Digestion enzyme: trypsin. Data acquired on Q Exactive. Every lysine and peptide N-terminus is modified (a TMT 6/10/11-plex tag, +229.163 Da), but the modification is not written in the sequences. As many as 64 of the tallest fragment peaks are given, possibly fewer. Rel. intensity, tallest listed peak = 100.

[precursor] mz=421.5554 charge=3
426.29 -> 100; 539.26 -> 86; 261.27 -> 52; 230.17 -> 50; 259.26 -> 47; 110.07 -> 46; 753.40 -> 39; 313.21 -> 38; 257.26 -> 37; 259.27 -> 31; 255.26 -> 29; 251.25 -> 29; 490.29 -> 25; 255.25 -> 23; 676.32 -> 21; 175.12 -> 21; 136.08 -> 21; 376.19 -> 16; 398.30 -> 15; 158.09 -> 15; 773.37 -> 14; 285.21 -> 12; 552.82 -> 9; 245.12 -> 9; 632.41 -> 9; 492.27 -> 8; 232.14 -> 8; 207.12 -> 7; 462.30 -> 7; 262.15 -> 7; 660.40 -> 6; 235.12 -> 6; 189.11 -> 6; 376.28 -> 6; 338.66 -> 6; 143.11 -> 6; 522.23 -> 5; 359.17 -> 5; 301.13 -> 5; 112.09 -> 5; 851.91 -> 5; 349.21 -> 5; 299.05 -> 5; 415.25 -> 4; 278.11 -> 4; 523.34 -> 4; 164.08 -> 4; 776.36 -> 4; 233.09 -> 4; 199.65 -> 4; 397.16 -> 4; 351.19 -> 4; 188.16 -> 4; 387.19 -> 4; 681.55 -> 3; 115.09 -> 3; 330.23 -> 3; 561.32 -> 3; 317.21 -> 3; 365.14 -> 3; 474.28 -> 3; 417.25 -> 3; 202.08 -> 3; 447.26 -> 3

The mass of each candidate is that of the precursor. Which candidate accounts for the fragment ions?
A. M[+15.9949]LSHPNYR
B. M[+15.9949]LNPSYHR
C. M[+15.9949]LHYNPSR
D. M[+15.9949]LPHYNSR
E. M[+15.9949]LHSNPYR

Select D (M[+15.9949]LPHYNSR). Number of matched b and y ions: 4 for A, 4 for B, 5 for C, 9 for D and 4 for E.

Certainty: 99%
Fragment annotation: 110.07 [imm. H], 112.09 [imm. R-NH3], 136.08 [imm. Y], 158.09 [y1-NH3], 175.12 [y1], 230.17 [intact tag], 245.12 [y2-NH3], 262.15 [y2], 338.66 [y5^2], 349.21 [a1], 359.17 [y3-NH3], 365.14 [internal YNS], 376.19 [y3], 387.19 [y6^2], 426.29 [b2-CH4SO], 462.30 [a2], 490.29 [b2], 522.23 [y4-NH3], 523.34 [b3-CH4SO], 539.26 [y4], 660.40 [b4-CH4SO], 676.32 [y5], 773.37 [y6]